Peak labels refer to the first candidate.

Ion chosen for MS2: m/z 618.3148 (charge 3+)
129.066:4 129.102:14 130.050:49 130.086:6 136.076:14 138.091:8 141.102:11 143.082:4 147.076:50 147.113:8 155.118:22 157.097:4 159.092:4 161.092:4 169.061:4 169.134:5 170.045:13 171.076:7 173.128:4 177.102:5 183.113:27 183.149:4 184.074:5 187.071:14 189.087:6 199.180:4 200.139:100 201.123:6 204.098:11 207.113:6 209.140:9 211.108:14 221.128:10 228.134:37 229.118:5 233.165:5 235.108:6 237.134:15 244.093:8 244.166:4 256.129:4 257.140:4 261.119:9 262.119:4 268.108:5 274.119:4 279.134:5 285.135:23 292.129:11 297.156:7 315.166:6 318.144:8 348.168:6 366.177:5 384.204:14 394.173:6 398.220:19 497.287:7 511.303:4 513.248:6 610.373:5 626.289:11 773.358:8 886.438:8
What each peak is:
a2 200.14
y1 147.08
y1-17 130.05
b2 228.13
LS-18 internal 183.11
FH internal 285.14
LFH internal 398.22
HV internal 237.13
y2-17 187.07
FHV internal 384.20
b2-17 211.11
FSG internal 292.13
y2 204.10
y6 626.29
y3 261.12
HV-28 internal 209.14
y7 773.36
y3-17 244.09
y8 886.44
b3-18 297.16
LFHV internal 497.29
ST-18 internal 171.08
HVE-18 internal 348.17
FHVE internal 513.25
LS internal 201.12
ST internal 189.09
FS internal 235.11
FS-28 internal 207.11
b3 315.17
VE internal 229.12
HVE internal 366.18
ST-28 internal 161.09
LS-28 internal 173.13
FH-28 internal 257.14
y1-18 129.07
FSG-18 internal 274.12
LLFH internal 511.30
Rank 1: NLSTFSGFLLFHVEGGQ
ID confidence: 99%
Mods: none; Formula: C86H125N21O25; Theoretical neutral mass: 1851.9155 Da; Precursor mass error: +3.8 ppm; Bonds covered: 8 of 16; Order not shown by the fragments: N1-L2, T4-L9, H12-E14

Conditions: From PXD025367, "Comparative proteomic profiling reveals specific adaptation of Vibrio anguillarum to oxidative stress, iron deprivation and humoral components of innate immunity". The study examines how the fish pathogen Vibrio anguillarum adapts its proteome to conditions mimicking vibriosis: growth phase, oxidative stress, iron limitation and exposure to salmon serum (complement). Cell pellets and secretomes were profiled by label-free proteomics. The sample: organism: Vibrio anguillarum. Protease: trypsin. Setup: Q Exactive, HCD.